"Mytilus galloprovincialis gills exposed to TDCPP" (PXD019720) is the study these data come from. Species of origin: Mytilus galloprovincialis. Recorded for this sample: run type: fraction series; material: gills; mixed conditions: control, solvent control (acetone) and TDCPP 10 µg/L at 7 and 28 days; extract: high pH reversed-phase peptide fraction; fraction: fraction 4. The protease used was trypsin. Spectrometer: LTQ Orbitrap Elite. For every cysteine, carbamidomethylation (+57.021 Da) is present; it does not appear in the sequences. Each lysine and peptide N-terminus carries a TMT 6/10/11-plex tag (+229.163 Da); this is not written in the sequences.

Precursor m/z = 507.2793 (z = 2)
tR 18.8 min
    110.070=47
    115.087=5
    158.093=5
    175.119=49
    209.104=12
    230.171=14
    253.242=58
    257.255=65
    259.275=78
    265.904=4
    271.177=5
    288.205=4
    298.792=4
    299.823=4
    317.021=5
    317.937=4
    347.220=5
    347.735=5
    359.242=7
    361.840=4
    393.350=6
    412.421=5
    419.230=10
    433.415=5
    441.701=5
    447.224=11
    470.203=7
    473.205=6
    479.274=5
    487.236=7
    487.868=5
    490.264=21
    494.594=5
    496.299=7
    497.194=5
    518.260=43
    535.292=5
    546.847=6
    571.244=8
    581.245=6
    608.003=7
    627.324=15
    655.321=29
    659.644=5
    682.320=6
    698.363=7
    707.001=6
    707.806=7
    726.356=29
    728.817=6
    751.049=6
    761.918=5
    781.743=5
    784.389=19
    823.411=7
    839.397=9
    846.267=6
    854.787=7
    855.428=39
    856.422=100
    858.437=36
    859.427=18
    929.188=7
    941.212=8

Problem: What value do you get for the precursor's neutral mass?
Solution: Using (m/z − 1.00728) × 2, the mass is 1012.544 Da.

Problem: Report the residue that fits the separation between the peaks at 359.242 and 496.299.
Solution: Delta = 137.057; match: histidine (H) (residue mass 137.059).

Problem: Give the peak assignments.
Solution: y1 = 175.119, y2 = 288.205, y3 = 359.242, y4 = 496.299, b2 = 447.224, b3 = 518.260, b4 = 655.321, b5 = 726.356, y1-NH3 = 158.093, y2-NH3 = 271.177, y4-NH3 = 479.274, a2 = 419.230, a3 = 490.264, a4 = 627.324, a5 = 698.363, imm(H) = 110.070, intact tag = 230.171

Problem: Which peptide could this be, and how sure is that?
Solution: GCAHALR
Conf.: high

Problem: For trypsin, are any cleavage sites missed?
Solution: Count: 0.

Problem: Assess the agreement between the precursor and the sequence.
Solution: The deviation from the calculated m/z of 507.2792 is +0.1 ppm.

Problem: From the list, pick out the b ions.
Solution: b2, b3, b4 and b5.